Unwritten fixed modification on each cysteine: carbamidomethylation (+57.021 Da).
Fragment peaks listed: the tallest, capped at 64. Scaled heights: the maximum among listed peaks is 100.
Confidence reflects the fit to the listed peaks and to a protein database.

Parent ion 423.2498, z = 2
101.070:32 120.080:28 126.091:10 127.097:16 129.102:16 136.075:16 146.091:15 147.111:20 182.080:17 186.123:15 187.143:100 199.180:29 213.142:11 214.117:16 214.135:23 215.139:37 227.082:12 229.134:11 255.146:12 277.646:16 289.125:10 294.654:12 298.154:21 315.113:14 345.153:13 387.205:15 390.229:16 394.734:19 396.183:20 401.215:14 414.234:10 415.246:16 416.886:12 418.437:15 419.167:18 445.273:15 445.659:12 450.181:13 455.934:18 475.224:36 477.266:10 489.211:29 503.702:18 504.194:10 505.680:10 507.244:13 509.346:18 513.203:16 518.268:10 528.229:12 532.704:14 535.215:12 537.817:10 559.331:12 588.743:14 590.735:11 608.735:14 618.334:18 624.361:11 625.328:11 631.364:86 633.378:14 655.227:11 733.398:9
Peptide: TIWIANK
Reliability: medium
Neutral mass: 844.485 Da
Annotated peaks: {"y1-H2O": 129.102, "y1": 147.111, "a2": 187.143, "b2": 215.139, "b3": 401.215, "precursor-H2O²⁺": 414.234, "y4": 445.273, "y5": 631.364}

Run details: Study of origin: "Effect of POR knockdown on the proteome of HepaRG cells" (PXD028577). Organism: Homo sapiens. Sample details: strain: HepaRG; material: differentiated HepaRG cells. Digest: trypsin. Note that the instrument was 6550 iFunnel Q-TOF LC/MS.